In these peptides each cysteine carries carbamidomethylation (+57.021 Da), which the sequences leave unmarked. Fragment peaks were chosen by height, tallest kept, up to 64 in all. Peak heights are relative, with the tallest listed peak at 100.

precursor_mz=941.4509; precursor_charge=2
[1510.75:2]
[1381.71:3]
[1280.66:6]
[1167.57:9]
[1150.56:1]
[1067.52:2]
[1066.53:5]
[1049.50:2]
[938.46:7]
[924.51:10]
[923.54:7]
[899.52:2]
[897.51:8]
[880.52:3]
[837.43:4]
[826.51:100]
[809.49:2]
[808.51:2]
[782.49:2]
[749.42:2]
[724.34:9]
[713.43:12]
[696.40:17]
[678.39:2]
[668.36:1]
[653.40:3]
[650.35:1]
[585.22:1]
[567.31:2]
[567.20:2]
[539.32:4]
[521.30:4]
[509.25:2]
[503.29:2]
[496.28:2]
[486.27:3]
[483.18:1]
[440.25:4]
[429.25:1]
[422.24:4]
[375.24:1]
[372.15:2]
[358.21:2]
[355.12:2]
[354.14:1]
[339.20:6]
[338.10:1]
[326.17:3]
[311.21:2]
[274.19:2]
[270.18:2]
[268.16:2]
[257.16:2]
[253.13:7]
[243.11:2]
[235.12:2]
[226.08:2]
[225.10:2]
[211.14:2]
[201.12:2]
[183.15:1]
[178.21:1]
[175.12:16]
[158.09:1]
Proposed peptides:
1) QNEETLTQTISQYNGR, probability 99%
Chemical formula: C77H124N24O31 | Monoisotopic mass: 1880.8864 Da | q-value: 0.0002 | Stretches of unproven order: Q1-N2, S11-Q12, Y13-G15
Peak identities: 158.09 y1-17; 175.12 y1; 225.10 b2-18; 226.08 b2-17; 243.11 b2; 354.14 b3-18; 355.12 b3-17; 372.15 b3; 483.18 b4-18; 509.25 y4; 585.22 b5-17; 724.34 y6; 837.43 y7; 938.46 y8; 1049.50 y9-17; 1066.53 y9; 1150.56 y10-17; 1167.57 y10; 1280.66 y11; 1381.71 y12; 1510.75 y13

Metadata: Proteolysis was carried out with trypsin. The measurements were made on Orbitrap Fusion Lumos.